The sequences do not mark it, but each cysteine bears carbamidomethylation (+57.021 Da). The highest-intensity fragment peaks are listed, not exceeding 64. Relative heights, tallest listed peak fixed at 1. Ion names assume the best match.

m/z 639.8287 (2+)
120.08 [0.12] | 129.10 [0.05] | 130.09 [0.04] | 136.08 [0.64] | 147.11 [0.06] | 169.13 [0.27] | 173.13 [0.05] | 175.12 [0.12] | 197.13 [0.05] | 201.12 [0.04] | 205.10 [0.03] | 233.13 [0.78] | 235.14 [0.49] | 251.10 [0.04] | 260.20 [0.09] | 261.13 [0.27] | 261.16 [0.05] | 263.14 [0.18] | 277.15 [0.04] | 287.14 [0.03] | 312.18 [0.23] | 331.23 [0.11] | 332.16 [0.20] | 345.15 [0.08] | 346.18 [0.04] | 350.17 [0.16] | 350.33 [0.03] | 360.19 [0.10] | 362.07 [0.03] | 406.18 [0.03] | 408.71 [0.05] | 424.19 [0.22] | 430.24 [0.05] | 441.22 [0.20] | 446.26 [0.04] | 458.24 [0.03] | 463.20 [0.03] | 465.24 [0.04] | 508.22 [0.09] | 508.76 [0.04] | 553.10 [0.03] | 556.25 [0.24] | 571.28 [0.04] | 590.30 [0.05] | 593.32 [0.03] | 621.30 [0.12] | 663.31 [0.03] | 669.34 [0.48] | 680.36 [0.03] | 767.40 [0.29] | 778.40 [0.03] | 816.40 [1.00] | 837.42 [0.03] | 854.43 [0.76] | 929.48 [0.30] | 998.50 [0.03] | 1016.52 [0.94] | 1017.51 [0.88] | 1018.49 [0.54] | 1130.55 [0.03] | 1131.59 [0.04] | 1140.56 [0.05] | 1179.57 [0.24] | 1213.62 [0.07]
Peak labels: 175.12 = y1 +R; 312.18 = y2 +H; 441.22 = y3 +E; 556.25 = y4 +D; 669.34 = y5 +L; 816.40 = y6 +F; 408.71 = y6++; 929.48 = y7 +L; 465.24 = y7++; 1016.52 = y8 +S; 508.76 = y8++; 1179.57 = y9 +Y; 590.30 = y9++; 263.14 = b2 +VY; 350.17 = b3 +S; 424.19 = y3-NH3; 998.50 = y8-H2O; 332.16 = b3-H2O; 235.14 = a2; 173.13 = int(SL-CO); 201.12 = int(SL); 251.10 = int(YS); 120.08 = imm F; 136.08 = imm Y
Peptide: VYSLFLDEHR 0.99
Formula: C59H87N15O17; Calculated monoisotopic mass: 1277.6404 Da; Error: +1.9 ppm; Explained intensity: 53%; Bonds covered: 9 of 9; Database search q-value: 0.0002; Observed mass: 1277.643 Da

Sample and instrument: Organisms in this study: Spodoptera frugiperda and Trichoplusia ni. Experimental condition: strain: High Five; material: cells; extract: tryptic peptides, high pH reversed-phase prefractionated; method: MaxQuant Andromeda peak list, HCD FTMS. Digested with trypsin. Note that fragments of known charge are reported as if singly charged.